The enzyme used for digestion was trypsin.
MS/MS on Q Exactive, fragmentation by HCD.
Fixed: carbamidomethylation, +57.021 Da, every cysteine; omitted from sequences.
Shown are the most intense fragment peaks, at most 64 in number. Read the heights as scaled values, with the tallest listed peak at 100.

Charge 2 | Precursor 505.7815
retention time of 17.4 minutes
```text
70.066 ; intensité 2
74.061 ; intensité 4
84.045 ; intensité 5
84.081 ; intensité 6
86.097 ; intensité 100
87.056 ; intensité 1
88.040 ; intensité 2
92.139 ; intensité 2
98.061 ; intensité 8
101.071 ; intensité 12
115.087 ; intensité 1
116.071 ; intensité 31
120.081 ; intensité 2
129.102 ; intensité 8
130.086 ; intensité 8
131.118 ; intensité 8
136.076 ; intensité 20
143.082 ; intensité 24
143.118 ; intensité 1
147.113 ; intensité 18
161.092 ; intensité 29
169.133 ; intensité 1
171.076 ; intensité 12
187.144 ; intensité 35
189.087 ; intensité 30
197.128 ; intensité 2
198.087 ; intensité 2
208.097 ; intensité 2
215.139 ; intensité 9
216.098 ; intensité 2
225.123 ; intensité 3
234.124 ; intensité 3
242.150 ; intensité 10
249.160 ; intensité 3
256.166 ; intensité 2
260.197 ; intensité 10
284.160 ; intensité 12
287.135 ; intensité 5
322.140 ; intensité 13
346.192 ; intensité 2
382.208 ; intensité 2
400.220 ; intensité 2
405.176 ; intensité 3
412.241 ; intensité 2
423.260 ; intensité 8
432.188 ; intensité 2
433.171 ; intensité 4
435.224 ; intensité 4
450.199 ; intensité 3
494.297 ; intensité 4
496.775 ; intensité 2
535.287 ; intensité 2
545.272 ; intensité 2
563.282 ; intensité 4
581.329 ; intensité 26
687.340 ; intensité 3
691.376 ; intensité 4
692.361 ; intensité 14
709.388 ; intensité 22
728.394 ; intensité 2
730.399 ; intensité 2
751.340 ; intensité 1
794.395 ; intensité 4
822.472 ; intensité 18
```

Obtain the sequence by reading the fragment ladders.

The neutral mass is 1009.548 Da for the 2+ precursor at m/z 505.7815.

y series (read from the C-terminus; start 19.018, water plus a proton):
y1 147.113: +128.095 = K
y2 260.197: +113.084 = L/I
y3 423.260: +163.063 = Y
y4 494.297: +71.037 = A
y5 581.329: +87.032 = S
y6 709.388: +128.059 = Q
y7 822.472: +113.084 = L/I
Subtracting the last y ion from MH+: 188.08 = a gap, perhaps S + T

So far the sequence reads [188.08 Da]LQSAYLK, with masses in place of the unread parts. Any L could be I.

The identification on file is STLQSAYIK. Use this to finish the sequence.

- ST: calculated 188.080, observed 188.08
The whole peptide comes to 1009.544 Da, against 1009.548 measured.

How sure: almost certain
Identified fragments: y1 = 147.113, y2 = 260.197, y3 = 423.260, y4 = 494.297, y5 = 581.329, y6 = 709.388, y7 = 822.472, b2 = 189.087, y1-18 = 129.102, y1-17 = 130.086, y6-18 = 691.376, y6-17 = 692.361, y6-18(2+) = 346.192, b2-18 = 171.076, b3-18 = 284.160, a2 = 161.092, precursor-18(2+) = 496.775, internal-TL-28 = 187.144, internal-TL-18 = 197.128, internal-QS-18 = 198.087, internal-TL = 215.139, internal-QS = 216.098, internal-LQ = 242.150, internal-QSA = 287.135, internal-SAY = 322.140, internal-LQSA = 400.220, internal-SAYI = 435.224, internal-QSAY = 450.199, immonium T = 74.061, immonium Q-17 = 84.045, immonium K-17 = 84.081, immonium L/I = 86.097, immonium Q = 101.071, immonium Y = 136.076